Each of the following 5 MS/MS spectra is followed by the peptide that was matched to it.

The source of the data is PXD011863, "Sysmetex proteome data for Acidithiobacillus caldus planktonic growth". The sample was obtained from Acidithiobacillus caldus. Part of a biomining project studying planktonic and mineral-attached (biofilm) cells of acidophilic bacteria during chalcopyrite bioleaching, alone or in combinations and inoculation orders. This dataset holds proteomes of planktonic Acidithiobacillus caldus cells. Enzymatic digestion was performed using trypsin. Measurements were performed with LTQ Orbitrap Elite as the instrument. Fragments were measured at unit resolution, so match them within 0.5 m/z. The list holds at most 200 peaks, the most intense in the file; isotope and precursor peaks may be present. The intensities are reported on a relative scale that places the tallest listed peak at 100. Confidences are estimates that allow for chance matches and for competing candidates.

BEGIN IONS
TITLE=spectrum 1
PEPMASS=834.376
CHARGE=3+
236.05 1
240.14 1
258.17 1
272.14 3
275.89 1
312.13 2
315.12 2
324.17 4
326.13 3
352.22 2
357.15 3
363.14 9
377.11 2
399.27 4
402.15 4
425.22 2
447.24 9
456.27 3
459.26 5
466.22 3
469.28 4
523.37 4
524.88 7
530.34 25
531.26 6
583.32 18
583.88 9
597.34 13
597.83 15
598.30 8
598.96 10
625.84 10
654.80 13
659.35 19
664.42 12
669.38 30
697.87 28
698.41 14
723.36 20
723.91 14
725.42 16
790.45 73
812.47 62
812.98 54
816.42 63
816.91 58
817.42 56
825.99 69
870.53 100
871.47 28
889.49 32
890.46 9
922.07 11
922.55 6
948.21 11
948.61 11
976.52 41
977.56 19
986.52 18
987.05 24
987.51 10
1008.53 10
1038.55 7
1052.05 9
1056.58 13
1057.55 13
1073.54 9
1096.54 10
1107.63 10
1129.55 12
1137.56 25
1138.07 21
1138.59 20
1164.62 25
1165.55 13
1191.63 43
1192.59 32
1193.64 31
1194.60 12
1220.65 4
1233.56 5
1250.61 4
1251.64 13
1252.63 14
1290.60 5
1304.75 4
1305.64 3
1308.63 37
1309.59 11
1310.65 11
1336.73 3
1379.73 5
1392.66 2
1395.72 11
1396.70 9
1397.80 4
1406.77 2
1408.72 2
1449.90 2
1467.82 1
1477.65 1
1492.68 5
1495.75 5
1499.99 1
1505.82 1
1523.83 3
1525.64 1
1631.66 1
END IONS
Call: VQEELRDWHGSGMSVMEMSHR
Reliability: 99%
Alternatives: none
Calculated mass: 2500.1046 Da; Explained intensity: 45%; Bonds covered: 16 of 20; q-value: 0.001; Organism: Acidithiobacillus caldus
Peak annotations: 312.13 y2; 357.15 b3; 399.27 y3; 469.28 b4-NH3; 530.34 y4; 531.26 y4 M+1; 597.34 b9^2; 625.84 b10^2; 654.80 y12^2; 659.35 y5; 669.38 b11^2; 697.87 b12^2; 723.36 y13^2; 790.45 y6; 816.42 y14^2; 870.53 b7; 889.49 y7; 890.46 y7 M+1; 922.07 b16^2; 976.52 y8; 977.56 y8 M+1; 986.52 b17^2; 1008.53 y17^2; 1038.55 b8-H2O; 1052.05 b18^2; 1056.58 b8; 1107.63 y9; 1137.56 y19^2; 1164.62 y10; 1165.55 y10 M+1; 1250.61 b10; 1251.64 y11; 1290.60 y12-H2O; 1308.63 y12; 1309.59 y12 M+1

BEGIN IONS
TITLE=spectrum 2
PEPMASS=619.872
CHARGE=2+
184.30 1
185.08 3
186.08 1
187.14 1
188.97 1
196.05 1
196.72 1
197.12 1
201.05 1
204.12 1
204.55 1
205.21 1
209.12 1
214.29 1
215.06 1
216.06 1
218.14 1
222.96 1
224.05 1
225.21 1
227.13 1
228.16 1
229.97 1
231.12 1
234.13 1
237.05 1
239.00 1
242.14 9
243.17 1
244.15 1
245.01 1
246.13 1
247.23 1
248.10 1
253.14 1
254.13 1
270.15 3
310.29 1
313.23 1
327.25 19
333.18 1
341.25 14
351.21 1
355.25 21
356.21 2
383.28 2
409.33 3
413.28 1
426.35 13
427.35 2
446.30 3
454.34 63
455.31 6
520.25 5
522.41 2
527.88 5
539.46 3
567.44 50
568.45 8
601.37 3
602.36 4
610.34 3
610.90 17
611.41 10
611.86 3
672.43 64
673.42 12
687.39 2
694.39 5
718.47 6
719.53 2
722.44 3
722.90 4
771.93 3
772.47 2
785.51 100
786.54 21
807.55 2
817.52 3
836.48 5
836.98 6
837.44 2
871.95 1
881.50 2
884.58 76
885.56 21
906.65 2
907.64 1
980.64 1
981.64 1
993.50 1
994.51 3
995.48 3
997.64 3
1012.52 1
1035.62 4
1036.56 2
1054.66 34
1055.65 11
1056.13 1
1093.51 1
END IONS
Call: AIGLVLPELEGK
Reliability: 99%
Alternatives: none
Calculated mass: 1237.7282 Da; Explained intensity: 81%; Bonds covered: 8 of 11; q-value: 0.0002
Peak annotations: 185.08 b2; 242.14 b3; 327.25 a4; 355.25 b4; 356.21 b4 M+1; 426.35 a5; 446.30 y4; 454.34 b5; 455.31 b5 M+1; 527.88 y10^2; 539.46 a6; 567.44 b6; 568.45 b6 M+1; 610.90 prec-H2O^2; 672.43 y6; 673.42 y6 M+1; 785.51 y7; 786.54 y7 M+1; 884.58 y8; 885.56 y8 M+1; 906.65 b9; 907.64 b9 M+1; 997.64 y9; 1035.62 b10; 1036.56 b10 M+1; 1054.66 y10; 1055.65 y10 M+1

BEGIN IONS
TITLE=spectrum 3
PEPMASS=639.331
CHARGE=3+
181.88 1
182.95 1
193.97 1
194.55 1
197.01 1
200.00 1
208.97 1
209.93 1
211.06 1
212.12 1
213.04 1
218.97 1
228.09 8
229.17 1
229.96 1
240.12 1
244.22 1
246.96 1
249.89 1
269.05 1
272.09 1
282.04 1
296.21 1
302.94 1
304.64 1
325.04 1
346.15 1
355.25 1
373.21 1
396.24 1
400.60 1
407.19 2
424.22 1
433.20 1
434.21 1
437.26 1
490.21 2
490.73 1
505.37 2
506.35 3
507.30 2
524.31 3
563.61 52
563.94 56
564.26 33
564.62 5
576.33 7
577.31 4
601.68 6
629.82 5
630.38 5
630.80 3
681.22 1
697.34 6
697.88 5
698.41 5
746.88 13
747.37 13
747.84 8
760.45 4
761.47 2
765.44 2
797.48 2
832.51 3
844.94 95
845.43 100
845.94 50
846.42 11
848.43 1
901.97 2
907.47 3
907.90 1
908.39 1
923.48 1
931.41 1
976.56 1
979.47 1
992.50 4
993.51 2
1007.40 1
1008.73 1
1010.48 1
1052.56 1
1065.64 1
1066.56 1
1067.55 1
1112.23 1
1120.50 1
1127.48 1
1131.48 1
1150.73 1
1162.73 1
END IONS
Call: INPVVIEGDSFHRYNR
Reliability: 90%
Alternatives: none
Calculated mass: 1914.9700 Da; Explained intensity: 36%; Bonds covered: 6 of 15; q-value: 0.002; Organism: Acidithiobacillus caldus
Peak annotations: 228.09 b2; 407.19 b4-NH3; 490.21 y7^2; 505.37 b5-H2O; 506.35 b5-NH3; 563.94 y14^3; 576.33 y9^2; 601.68 y15^3; 697.34 y11^2; 746.88 y12^2; 844.94 y14^2

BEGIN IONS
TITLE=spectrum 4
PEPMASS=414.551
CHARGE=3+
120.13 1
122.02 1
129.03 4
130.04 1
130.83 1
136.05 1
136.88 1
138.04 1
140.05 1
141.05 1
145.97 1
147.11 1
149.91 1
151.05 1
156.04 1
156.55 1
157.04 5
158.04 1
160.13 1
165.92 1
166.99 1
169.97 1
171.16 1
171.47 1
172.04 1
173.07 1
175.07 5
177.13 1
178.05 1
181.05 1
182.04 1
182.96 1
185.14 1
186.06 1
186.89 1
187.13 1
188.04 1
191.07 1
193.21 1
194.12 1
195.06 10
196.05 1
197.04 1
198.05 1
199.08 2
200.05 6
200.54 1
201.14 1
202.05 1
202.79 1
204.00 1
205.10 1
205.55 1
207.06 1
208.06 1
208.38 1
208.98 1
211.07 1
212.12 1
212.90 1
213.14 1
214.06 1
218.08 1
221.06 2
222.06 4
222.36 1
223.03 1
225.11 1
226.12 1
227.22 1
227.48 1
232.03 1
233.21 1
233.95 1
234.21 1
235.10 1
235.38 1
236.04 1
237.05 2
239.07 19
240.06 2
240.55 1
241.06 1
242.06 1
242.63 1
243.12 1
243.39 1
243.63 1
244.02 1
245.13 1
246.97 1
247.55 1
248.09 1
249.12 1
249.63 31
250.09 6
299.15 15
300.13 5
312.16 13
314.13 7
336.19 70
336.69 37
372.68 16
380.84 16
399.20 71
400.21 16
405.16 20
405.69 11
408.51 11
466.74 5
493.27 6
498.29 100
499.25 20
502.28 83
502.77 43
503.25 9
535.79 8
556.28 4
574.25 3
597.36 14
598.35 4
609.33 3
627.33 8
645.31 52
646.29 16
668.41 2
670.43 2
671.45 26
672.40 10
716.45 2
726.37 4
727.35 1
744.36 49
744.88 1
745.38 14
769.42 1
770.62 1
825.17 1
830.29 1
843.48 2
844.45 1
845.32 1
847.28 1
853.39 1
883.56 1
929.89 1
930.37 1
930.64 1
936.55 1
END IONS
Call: THAYTAVVSHR
Reliability: 99%
Alternatives: none
Calculated mass: 1240.6313 Da; Explained intensity: 64%; Bonds covered: 9 of 10; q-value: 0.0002; Organism: Acidithiobacillus caldus
Peak annotations: 175.07 y1; 239.07 b2; 249.63 y4^2; 299.15 y5^2; 312.16 y2; 314.13 b6-H2O^2; 372.68 b7^2; 380.84 y10^3; 399.20 y3; 400.21 y3 M+1; 408.51 prec-H2O^3; 466.74 y8^2; 493.27 y9-H2O^2; 498.29 y4; 499.25 y4 M+1; 502.28 y9^2; 556.28 b5-H2O; 574.25 b5; 597.36 y5; 598.35 y5 M+1; 627.33 b6-H2O; 645.31 b6; 646.29 b6 M+1; 668.41 y6; 726.37 b7-H2O; 727.35 b7-H2O M+1; 744.36 b7; 843.48 b8; 844.45 b8 M+1

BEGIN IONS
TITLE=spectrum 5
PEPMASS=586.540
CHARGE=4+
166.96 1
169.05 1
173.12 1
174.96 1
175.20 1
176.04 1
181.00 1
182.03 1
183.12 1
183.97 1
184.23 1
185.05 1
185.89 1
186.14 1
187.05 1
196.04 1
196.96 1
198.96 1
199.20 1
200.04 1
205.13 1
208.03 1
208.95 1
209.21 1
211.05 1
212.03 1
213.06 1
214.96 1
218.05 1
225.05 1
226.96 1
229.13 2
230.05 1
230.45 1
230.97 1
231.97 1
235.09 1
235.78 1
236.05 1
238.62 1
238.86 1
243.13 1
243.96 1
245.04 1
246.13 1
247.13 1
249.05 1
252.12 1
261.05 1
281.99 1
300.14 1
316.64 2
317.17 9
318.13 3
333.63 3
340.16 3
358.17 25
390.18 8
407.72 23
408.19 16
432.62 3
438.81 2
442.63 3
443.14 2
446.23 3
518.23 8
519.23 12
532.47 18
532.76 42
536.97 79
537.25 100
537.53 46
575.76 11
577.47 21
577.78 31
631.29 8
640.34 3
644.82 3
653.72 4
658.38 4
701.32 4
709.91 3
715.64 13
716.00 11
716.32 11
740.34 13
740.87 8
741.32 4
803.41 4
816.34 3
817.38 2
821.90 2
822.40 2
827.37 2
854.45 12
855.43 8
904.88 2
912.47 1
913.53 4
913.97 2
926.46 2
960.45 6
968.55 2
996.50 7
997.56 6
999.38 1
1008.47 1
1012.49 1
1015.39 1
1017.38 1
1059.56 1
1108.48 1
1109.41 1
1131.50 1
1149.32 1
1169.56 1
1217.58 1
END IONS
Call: TPHLDHYFASHPHTALQASGR
Reliability: 90%
Alternatives: none
Calculated mass: 2342.1305 Da; Explained intensity: 20%; Bonds covered: 8 of 20; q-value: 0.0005; Organism: Acidithiobacillus caldus
Peak annotations: 390.18 y4; 432.62 b7^2; 518.23 y5; 519.23 y10^2; 532.76 b9-H2O^2; 631.29 y6; 644.82 b11-H2O^2; 653.72 b11^2; 701.32 b6; 715.64 y19^3; 740.34 y14^2; 803.41 y8; 913.53 b16^2; 968.55 b17-H2O^2